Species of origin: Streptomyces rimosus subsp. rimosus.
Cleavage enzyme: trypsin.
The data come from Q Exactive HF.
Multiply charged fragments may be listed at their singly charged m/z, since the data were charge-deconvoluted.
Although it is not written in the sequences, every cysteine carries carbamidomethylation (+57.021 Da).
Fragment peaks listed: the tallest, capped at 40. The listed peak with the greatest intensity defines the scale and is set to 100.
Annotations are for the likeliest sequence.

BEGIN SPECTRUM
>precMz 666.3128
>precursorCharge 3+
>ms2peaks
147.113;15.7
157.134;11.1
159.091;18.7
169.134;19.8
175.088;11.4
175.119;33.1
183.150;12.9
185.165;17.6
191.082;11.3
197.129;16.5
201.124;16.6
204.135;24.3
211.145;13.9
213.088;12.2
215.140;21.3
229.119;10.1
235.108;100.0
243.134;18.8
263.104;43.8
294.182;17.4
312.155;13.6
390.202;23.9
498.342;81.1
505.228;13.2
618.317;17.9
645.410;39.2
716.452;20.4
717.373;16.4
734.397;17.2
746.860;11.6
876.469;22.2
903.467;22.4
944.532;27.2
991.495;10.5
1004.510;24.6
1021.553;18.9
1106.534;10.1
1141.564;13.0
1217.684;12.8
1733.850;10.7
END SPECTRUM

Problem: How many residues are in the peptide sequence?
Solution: Length: 17 residues.

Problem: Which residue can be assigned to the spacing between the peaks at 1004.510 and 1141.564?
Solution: Gap 137.054: histidine (H), residue mass 137.059.

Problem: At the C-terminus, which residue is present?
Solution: Residue: lysine (K).

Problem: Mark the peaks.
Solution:
147.113	y1
204.135	y2
390.202	y4
618.317	y6
717.373	y7
903.467	y8
1004.510	y9
1141.564	y10
263.104	b2
505.228	b4
746.860	b12^2+
235.108	a2
159.091	imm(W)

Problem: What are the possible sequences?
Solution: DFLEYTSHTWVLDGEGK
Confidence in the match: 99%